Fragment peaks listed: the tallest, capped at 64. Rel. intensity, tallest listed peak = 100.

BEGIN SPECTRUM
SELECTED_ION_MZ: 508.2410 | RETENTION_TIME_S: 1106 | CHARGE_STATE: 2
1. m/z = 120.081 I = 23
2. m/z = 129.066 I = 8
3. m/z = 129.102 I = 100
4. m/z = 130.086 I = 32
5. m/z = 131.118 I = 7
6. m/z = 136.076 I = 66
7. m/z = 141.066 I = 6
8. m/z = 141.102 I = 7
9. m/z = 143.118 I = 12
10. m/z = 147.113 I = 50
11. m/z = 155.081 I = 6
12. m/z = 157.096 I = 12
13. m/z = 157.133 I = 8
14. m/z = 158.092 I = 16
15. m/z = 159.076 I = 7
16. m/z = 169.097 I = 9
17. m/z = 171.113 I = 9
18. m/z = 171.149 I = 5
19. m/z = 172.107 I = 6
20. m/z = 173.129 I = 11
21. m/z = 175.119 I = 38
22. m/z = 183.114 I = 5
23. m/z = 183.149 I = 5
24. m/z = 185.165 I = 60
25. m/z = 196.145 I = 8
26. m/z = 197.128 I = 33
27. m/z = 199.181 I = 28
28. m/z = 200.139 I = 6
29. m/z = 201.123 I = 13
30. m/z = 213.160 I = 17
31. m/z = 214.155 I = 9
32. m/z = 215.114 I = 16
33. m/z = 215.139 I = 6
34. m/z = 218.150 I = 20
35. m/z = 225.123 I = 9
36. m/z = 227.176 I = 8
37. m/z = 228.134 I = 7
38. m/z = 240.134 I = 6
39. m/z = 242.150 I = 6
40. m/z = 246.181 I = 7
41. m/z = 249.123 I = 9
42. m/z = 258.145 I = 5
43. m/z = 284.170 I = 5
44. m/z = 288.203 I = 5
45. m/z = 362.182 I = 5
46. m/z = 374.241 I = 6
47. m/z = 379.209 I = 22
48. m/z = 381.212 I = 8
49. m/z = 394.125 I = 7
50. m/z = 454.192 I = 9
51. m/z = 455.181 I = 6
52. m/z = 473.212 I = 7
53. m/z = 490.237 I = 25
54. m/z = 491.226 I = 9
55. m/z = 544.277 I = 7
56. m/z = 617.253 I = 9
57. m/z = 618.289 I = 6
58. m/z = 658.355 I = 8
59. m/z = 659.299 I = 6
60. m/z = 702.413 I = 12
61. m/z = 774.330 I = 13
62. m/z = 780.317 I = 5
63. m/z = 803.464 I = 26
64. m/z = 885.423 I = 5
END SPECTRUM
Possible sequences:
- QLDDYYAK | near certain
Chemical formula: C46H66N10O16 | Share of listed intensity explained: 41% | Backbone bonds with an ion: 6 of 7 | Observed mass: 1014.467 Da
Ions assigned:
| m/z | ion |
|---|---|
| 129.10 | y1-18 |
| 130.09 | y1-17 |
| 136.08 | immonium Y |
| 147.11 | y1 |
| 200.14 | y2-18 |
| 201.12 | y2-17 |
| 214.16 | a2 |
| 218.15 | y2 |
| 225.12 | b2-17 |
| 242.15 | b2 |
| 381.21 | y3 |
| 394.13 | DDY internal |
| 454.19 | b4-18 |
| 455.18 | b4-17 |
| 544.28 | y4 |
| 617.25 | b5-18 |
| 659.30 | y5 |
| 774.33 | y6 |
| 780.32 | b6-18 |

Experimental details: Proteins were cut into peptides with trypsin. The mass spectrometer used was Q Exactive HF, with HCD as the fragmentation method.